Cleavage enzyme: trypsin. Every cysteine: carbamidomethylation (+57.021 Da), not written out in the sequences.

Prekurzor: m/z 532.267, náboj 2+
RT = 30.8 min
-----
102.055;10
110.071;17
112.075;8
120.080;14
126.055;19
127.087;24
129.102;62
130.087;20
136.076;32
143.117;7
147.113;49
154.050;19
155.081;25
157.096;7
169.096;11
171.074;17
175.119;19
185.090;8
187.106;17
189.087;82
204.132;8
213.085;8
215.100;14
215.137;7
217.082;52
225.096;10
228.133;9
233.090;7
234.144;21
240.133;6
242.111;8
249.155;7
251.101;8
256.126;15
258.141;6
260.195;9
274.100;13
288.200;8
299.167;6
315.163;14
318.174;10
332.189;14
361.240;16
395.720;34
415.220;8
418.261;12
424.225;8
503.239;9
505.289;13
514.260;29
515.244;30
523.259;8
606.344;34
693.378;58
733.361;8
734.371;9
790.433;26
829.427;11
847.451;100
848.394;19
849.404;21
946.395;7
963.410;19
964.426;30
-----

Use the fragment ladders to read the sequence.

The neutral mass is 1062.519 Da for the 2+ precursor at m/z 532.267.

y ladder (C-terminus first), start = water + proton (19.018):
y1 147.113: +128.095 = K
y2 260.195: +113.082 = L/I
y3 361.240: +101.045 = T
y4 418.261: +57.021 = G
y5 505.289: +87.028 = S
y6 606.344: +101.055 = T
y7 693.378: +87.034 = S
y8 790.433: +97.055 = P
y9 847.451: +57.018 = G
Gap from the last y ion to MH+: 216.08 = a gap (could be D + T, or E + S, in either order)

The b ladder begins at 1.007 (a proton) and is read from the N-terminus:
b2 217.082: +216.075 = a gap (could be D + T, or E + S, in either order)
b3 274.100: +57.018 = G

Partial sequence: [216.075 Da]GPSTSGTLK. Mass does not tell L from I, so L stands for either.

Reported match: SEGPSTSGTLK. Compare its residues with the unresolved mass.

SE weighs 216.075, for the gap of 216.075.
Whole peptide: calculated 1062.519 Da, measured 1062.519.

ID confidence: almost certain
Marked peaks: 102.055 -> E immonium | 127.087 -> internal GP-CO | 129.102 -> y1-H2O+ | 130.087 -> y1-NH3+ | 147.113 -> y1+ | 155.081 -> internal GP | 157.096 -> internal PS-CO | 185.090 -> internal PS | 189.087 -> a2+ | 215.137 -> internal TL | 217.082 -> b2+ | 242.111 -> internal GPS | 260.195 -> y2+ | 274.100 -> b3+ | 361.240 -> y3+ | 395.720 -> y8++ | 415.220 -> y9-H2O++ | 418.261 -> y4+ | 424.225 -> y9++ | 505.289 -> y5+ | 523.259 -> parent-H2O++ | 606.344 -> y6+ | 693.378 -> y7+ | 790.433 -> y8+ | 829.427 -> y9-H2O+ | 847.451 -> y9+